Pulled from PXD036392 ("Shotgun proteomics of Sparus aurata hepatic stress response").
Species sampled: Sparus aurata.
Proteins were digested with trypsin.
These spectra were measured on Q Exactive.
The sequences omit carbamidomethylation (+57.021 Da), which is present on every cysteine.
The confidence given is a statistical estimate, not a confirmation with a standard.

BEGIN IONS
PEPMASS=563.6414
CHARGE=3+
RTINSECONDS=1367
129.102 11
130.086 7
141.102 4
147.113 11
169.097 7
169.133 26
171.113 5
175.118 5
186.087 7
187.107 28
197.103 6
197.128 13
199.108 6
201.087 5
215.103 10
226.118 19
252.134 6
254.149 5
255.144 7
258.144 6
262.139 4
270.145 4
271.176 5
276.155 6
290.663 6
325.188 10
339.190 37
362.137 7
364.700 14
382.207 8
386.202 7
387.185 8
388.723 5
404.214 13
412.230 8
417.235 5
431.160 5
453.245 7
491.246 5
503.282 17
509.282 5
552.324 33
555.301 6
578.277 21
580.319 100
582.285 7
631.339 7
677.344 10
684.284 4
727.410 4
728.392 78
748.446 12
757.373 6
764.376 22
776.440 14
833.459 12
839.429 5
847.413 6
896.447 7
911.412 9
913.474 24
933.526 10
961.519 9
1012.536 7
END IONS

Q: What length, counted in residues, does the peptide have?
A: A total of 16 residues.

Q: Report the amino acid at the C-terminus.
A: K, that is, lysine.

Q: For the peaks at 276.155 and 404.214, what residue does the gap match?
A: gap=128.059; residue=glutamine (Q); residue mass=128.059

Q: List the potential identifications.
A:
  GRPTPAPVGQPQVQEK: 99%

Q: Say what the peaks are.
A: 147.113 is y1; 276.155 is y2; 404.214 is y3; 503.282 is y4; 631.339 is y5; 728.392 is y6; 364.700 is y6^2+; 913.474 is y8; 1012.536 is y9; 555.301 is y10^2+; 412.230 is b4; 509.282 is b5; 255.144 is b5^2+; 580.319 is b6; 290.663 is b6^2+; 339.190 is b7^2+; 776.440 is b8; 388.723 is b8^2+; 833.459 is b9; 417.235 is b9^2+; 961.519 is b10; 129.102 is y1-H2O; 130.086 is y1-NH3; 258.144 is y2-H2O; 386.202 is y3-H2O; 387.185 is y3-NH3; 839.429 is y7-NH3; 896.447 is y8-NH3; 197.103 is b2-NH3; 552.324 is a6; 748.446 is a8; 933.526 is a10; 141.102 is int(PA-CO); 169.097 is int(PA); 169.133 is int(PV-CO); 171.113 is int(PT-CO); 186.087 is int(GQ); 197.128 is int(PV); 199.108 is int(PT); 226.118 is int(QP); 252.134 is int(TPA-H2O); 254.149 is int(PVG); 270.145 is int(TPA); 325.188 is int(PQV); 382.207 is int(PVGQ); 453.245 is int(QPQV); 582.285 is int(PQVQE)

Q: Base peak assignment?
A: The identity of the m/z 580.319 peak is b6: the first 6 residues (GRPTPA), charge 1+.

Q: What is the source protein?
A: Fibrinogen beta chain (fgb, A0A671UJ46), residues 73 to 88.

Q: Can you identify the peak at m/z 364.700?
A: The ion at m/z 364.700 is y6^2+, corresponding to the last 6 residues (PQVQEK), charge 2+.